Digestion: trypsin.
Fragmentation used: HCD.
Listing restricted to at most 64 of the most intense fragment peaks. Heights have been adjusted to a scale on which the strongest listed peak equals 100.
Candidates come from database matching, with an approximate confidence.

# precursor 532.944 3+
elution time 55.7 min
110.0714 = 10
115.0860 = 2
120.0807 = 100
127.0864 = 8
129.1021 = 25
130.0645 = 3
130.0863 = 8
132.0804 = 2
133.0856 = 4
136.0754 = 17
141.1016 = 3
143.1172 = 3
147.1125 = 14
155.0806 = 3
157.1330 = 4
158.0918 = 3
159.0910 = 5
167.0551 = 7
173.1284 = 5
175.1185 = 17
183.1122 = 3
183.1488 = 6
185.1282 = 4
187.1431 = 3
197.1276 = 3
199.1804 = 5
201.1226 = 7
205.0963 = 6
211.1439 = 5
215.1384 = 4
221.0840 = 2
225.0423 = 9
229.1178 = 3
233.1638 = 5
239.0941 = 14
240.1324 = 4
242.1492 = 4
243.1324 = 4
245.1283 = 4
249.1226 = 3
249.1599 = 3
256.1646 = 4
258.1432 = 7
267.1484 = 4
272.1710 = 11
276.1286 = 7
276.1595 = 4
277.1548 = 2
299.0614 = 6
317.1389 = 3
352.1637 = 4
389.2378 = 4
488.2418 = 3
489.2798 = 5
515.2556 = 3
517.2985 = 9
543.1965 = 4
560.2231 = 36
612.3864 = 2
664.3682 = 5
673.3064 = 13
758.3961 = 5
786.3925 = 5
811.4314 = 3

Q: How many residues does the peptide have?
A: The peptide is 13 residues long.

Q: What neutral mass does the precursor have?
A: M = (m/z − 1.00728) × 3 = 1595.810 Da.

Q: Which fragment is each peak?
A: 147.1125 y1; 276.1595 y2; 389.2378 y3; 517.2985 y5; 664.3682 y6; 811.4314 y7; 317.1389 b2; 560.2231 b4; 673.3064 b5; 786.3925 b6; 129.1021 y1-H2O; 130.0863 y1-NH3; 258.1432 y2-H2O; 543.1965 b4-NH3; 758.3961 a6; 157.1330 int(AL-CO); 185.1282 int(AL); 201.1226 int(DL-CO); 205.0963 int(FG); 215.1384 int(LE-CO); 229.1178 int(DL); 242.1492 int(GAL); 243.1324 int(LE); 352.1637 int(FFG); 120.0807 imm F

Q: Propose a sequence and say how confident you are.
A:
1. RC[Carbamidomethyl]QDLLFFGALEK (confidence 99%)

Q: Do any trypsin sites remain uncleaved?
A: 1, after R1.

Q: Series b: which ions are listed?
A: b2, b4, b5 and b6.